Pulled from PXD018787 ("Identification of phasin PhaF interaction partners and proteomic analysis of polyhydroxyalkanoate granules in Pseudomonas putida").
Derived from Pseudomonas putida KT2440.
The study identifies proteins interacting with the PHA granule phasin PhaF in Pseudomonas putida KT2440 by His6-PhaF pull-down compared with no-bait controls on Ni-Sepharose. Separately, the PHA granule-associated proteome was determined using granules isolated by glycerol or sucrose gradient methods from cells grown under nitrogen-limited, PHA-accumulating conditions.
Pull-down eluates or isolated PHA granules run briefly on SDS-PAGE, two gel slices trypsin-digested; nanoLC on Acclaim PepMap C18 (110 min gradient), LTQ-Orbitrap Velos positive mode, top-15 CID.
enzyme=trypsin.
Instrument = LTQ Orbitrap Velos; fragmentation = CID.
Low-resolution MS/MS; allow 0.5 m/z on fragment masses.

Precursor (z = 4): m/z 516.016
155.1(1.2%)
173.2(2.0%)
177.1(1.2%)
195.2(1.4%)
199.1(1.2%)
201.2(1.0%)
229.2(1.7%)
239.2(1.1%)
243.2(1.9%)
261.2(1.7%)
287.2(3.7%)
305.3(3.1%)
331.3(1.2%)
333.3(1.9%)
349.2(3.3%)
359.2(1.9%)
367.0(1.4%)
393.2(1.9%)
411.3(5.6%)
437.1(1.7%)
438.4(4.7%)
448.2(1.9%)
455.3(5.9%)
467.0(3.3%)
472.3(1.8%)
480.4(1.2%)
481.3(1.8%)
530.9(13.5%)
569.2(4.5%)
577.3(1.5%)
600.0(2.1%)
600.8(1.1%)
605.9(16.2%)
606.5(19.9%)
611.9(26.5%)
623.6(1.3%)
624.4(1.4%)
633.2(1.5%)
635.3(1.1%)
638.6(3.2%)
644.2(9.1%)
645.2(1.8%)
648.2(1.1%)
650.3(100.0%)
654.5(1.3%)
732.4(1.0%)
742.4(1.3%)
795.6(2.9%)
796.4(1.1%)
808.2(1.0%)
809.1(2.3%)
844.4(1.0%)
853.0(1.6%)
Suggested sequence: IDQDGPKLFDSLVK(+57.02)DGEK - 45%; or IDQDGPK(+57.02)LFDSLVKDGEK - 10%; or IDQDGPKLFDSLVKDGE(+57.02)K - 5%
The doubt is over which residue is modified.
Neutral mass: 2060.035 Da
Peak assignments, taking the likeliest candidate: 455.3 b4-NH3; 467.0 y8²⁺; 530.9 y14³⁺; 569.2 y15³⁺; 600.0 b11-H2O²⁺; 605.9 y16-H2O³⁺; 611.9 y16³⁺; 644.2 y17-H2O³⁺; 650.3 y17³⁺; 795.6 y14²⁺